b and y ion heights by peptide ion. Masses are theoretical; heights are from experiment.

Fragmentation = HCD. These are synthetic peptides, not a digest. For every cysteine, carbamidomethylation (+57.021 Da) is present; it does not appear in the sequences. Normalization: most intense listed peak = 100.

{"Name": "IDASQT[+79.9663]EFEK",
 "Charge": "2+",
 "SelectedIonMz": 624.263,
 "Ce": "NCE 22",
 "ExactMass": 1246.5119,
 "peaks": [[147.11, 17, "y1"], [229.12, 88, "b2"], [276.16, 9, "y2"], [300.16, 32, "b3"], [387.19, 10, "b4"], [423.22, 14, "y3"], [474.69, 7, "y7++"], [510.21, 45, "y8++"], [515.25, 8, "b5"], [552.27, 9, "y4"], [567.72, 16, "y9++"], [733.28, 16, "y5"], [825.30, 4, "b7"], [861.34, 15, "y6"], [948.37, 56, "y7"], [972.37, 3, "b8"], [1019.41, 100, "y8"], [1101.41, 8, "b9"], [1134.44, 63, "y9"]]}

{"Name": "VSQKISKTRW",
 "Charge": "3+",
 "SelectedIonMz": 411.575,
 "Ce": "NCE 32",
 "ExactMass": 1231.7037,
 "peaks": [[187.11, 5, "b2"], [205.10, 17, "y1"], [339.19, 2, "y5++"], [361.20, 5, "y2"], [395.73, 3, "y6++"], [459.78, 29, "y7++"], [514.81, 16, "b9++"], [523.81, 3, "y8++"], [567.32, 70, "y9++"], [590.34, 14, "y4"], [677.37, 100, "y5"], [790.46, 75, "y6"], [918.55, 38, "y7"]]}

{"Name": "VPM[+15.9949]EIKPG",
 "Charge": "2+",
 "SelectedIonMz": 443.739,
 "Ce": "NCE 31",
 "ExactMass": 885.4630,
 "peaks": [[173.09, 38, "y2"], [197.13, 3, "b2"], [301.19, 5, "y3"], [345.68, 1, "y6++"], [394.20, 100, "y7++"], [414.27, 3, "y4"], [473.21, 3, "b4"], [543.31, 6, "y5"], [586.29, 2, "b5"], [690.35, 12, "y6"], [787.40, 5, "y7"]]}

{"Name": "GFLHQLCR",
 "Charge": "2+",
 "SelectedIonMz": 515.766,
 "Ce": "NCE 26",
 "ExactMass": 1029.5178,
 "peaks": [[175.12, 8, "y1"], [205.10, 20, "b2"], [318.18, 5, "b3"], [335.15, 12, "y2"], [357.18, 100, "y5++"], [413.72, 58, "y6++"], [448.23, 26, "y3"], [455.24, 18, "b4"], [487.26, 10, "y7++"], [576.29, 69, "y4"], [583.30, 10, "b5"], [696.38, 5, "b6"], [713.35, 58, "y5"], [826.44, 14, "y6"], [856.41, 3, "b7"]]}

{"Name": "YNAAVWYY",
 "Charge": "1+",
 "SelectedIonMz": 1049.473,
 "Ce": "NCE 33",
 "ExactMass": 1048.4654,
 "peaks": [[182.08, 1, "y1"], [278.11, 46, "b2"], [345.14, 21, "y2"], [349.15, 100, "b3"], [420.19, 63, "b4"], [519.26, 20, "b5"], [531.22, 4, "y3"], [705.34, 22, "b6"], [868.40, 11, "b7"]]}

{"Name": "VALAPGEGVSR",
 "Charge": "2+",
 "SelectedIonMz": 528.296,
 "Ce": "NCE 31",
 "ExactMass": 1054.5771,
 "peaks": [[171.11, 23, "b2"], [175.12, 6, "y1"], [262.15, 3, "y2"], [284.20, 33, "b3"], [351.18, 42, "y7++"], [355.23, 6, "b4"], [386.70, 5, "y8++"], [418.24, 6, "y4"], [547.28, 2, "y5"], [604.30, 9, "y6"], [701.36, 100, "y7"], [772.39, 20, "y8"], [885.48, 14, "y9"], [956.52, 3, "y10"]]}

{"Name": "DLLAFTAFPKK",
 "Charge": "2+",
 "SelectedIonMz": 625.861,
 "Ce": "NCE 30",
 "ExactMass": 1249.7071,
 "peaks": [[147.11, 4, "y1"], [229.12, 88, "b2"], [342.20, 52, "b3"], [372.26, 54, "y3"], [413.24, 21, "b4"], [419.74, 7, "y7++"], [455.26, 6, "y8++"], [511.81, 21, "y9++"], [519.33, 19, "y4"], [590.37, 12, "y5"], [691.41, 39, "y6"], [838.48, 77, "y7"], [909.52, 100, "y8"], [1022.60, 38, "y9"]]}

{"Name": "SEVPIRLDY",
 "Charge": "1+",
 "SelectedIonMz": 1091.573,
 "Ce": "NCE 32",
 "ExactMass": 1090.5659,
 "peaks": [[217.08, 7, "b2"], [316.15, 7, "b3"], [413.20, 9, "b4"], [566.29, 5, "y4"], [679.38, 3, "y5"], [682.39, 19, "b6"], [776.43, 13, "y6"], [795.47, 7, "b7"], [875.50, 76, "y7"], [910.50, 100, "b8"]]}

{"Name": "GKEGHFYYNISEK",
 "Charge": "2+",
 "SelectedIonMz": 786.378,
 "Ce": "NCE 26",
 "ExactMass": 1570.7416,
 "peaks": [[147.11, 36, "y1"], [186.12, 29, "b2"], [276.16, 32, "y2"], [315.17, 26, "b3"], [363.19, 86, "y3"], [372.19, 17, "b4"], [476.27, 13, "y4"], [509.25, 74, "b5"], [548.75, 6, "b9++"], [590.31, 24, "y5"], [600.79, 20, "y9++"], [605.29, 17, "b10++"], [629.30, 36, "y10++"], [648.80, 19, "b11++"], [656.32, 50, "b6"], [693.82, 90, "y11++"], [713.33, 35, "b12++"], [753.38, 46, "y6"], [757.87, 14, "y12++"], [819.38, 37, "b7"], [916.44, 81, "y7"], [982.44, 26, "b8"], [1063.51, 100, "y8"], [1096.48, 24, "b9"], [1200.57, 28, "y9"], [1209.57, 61, "b10"], [1257.59, 50, "y10"], [1386.63, 24, "y11"], [1425.64, 22, "b12"]]}

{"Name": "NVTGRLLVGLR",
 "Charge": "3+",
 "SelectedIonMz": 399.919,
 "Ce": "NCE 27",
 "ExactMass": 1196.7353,
 "peaks": [[175.12, 6, "y1"], [214.12, 5, "b2"], [222.65, 1, "y4++"], [345.22, 12, "y3"], [442.30, 14, "y8++"], [444.29, 11, "y4"], [492.82, 100, "y9++"], [542.35, 8, "y10++"], [557.38, 2, "y5"], [670.46, 2, "y6"]]}

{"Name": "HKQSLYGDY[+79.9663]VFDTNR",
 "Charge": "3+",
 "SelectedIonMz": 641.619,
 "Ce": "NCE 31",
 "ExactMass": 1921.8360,
 "peaks": [[175.12, 9, "y1"], [266.16, 6, "b2"], [289.16, 6, "y2"], [297.67, 1, "b5++"], [326.66, 3, "y5++"], [379.20, 1, "b6++"], [390.21, 35, "y3"], [394.22, 5, "b3"], [407.71, 1, "b7++"], [465.23, 22, "b8++"], [481.25, 2, "b4"], [505.24, 41, "y4"], [555.22, 3, "y8++"], [583.73, 4, "y9++"], [586.74, 25, "b9++"], [594.34, 11, "b5"], [636.28, 9, "b10++"], [652.30, 100, "y5"], [665.26, 8, "y10++"], [751.37, 33, "y6"], [757.40, 13, "b6"], [814.42, 5, "b7"], [893.40, 2, "y14++"], [929.45, 5, "b8"], [994.40, 20, "y7"], [1109.43, 9, "y8"], [1166.45, 21, "y9"], [1172.48, 7, "b9"], [1271.55, 2, "b10"], [1329.51, 4, "y10"]]}